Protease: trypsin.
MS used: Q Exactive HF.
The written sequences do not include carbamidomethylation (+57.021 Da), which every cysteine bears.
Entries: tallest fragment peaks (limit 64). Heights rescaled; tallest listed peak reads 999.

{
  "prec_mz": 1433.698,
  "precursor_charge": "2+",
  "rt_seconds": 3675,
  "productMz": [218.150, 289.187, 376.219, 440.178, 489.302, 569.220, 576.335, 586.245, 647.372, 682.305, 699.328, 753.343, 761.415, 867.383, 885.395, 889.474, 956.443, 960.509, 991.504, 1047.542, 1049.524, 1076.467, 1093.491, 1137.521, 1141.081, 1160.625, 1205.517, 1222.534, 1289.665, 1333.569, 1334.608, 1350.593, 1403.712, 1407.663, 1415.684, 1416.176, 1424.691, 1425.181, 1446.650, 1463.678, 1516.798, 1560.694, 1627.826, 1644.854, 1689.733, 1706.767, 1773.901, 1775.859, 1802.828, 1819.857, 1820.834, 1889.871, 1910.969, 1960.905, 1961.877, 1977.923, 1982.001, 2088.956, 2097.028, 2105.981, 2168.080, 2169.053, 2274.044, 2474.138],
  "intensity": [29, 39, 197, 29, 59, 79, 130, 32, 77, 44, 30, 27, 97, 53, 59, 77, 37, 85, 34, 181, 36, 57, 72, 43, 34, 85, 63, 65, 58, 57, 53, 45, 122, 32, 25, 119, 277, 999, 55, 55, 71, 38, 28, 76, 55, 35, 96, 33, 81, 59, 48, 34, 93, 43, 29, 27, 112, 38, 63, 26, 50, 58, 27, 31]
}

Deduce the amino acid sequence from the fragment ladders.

The precursor has m/z 1433.698 and charge 2+, which gives a neutral mass of 2865.381 Da.

y series, read from the C-terminus, beginning at water plus a proton (19.018):
y2 218.150: +199.132 = a gap consistent with A + K
y3 289.187: +71.037 = A
y4 376.219: +87.032 = S
y5 489.302: +113.083 = L/I
y6 576.335: +87.033 = S
y7 647.372: +71.037 = A
y8 761.415: +114.043 = N
y9 889.474: +128.059 = Q
y10 960.509: +71.035 = A
y11 1047.542: +87.033 = S
y12 1160.625: +113.083 = L/I
y13 1289.665: +129.040 = E
y14 1403.712: +114.047 = N
y15 1516.798: +113.086 = L/I
y16 1644.854: +128.056 = Q
y17 1773.901: +129.047 = E
y18 1910.969: +137.068 = H
y19 1982.001: +71.032 = A
y20 2097.028: +115.027 = D
y21 2168.080: +71.052 = A
From the final y ion to the whole peptide (MH+): 698.31 = a gap that this step does not resolve

Starting from a proton (1.007), the b series reads from the N-terminus:
b? 586.245: +585.238 = a gap that this step does not resolve
b? 699.328: +113.083 = L/I
b? 885.395: +186.067 = a gap consistent with W, or A + D, or E + G
b? 956.443: +71.048 = A
b? 1093.491: +137.048 = H
b? 1222.534: +129.043 = E
b? 1350.593: +128.059 = Q
b? 1463.678: +113.085 = L/I
b? 1706.767: +243.089 = a gap consistent with D + Q, or E + N, or G + W
b? 1819.857: +113.090 = L/I
b? 1977.923: +158.066 = a gap consistent with A + S, or G + T
b? 2105.981: +128.058 = Q

The steps fix <gap 585.238>LADAHEQLNELSAQNASLSA<gap 199.132>, where a mass stands for residues that they leave open. I and L are not distinguished.

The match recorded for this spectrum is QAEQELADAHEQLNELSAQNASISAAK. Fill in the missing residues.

585.238: QAEQE, 585.239 by calculation
199.132: AK, 199.132 by calculation
The peptide's calculated mass is 2865.374 Da.

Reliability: high
Fragment matches: y2+ 218.150, y3+ 289.187, y4+ 376.219, y5+ 489.302, y6+ 576.335, y7+ 647.372, y8+ 761.415, y9+ 889.474, y10+ 960.509, y11+ 1047.542, y12+ 1160.625, y13+ 1289.665, y14+ 1403.712, y15+ 1516.798, y16+ 1644.854, y17+ 1773.901, y18+ 1910.969, y19+ 1982.001, y19++ 991.504, y20+ 2097.028, y21+ 2168.080, y22++ 1141.081, b5+ 586.245, b6+ 699.328, b8+ 885.395, b9+ 956.443, b10+ 1093.491, b11+ 1222.534, b12+ 1350.593, b13+ 1463.678, b15+ 1706.767, b16+ 1819.857, b18+ 1977.923, b19+ 2105.981, y16-NH3+ 1627.826, b4-NH3+ 440.178, b5-NH3+ 569.220, b6-NH3+ 682.305, b7-NH3+ 753.343, b8-H2O+ 867.383, b10-NH3+ 1076.467, b11-NH3+ 1205.517, b12-NH3+ 1333.569, b13-NH3+ 1446.650, b14-NH3+ 1560.694, b15-NH3+ 1689.733, b16-NH3+ 1802.828, b17-NH3+ 1889.871, b18-NH3+ 1960.905, b19-NH3+ 2088.956, b21-NH3+ 2274.044, b21-NH3++ 1137.521, b23-NH3+ 2474.138, parent-H2O++ 1424.691, parent-NH3++ 1425.181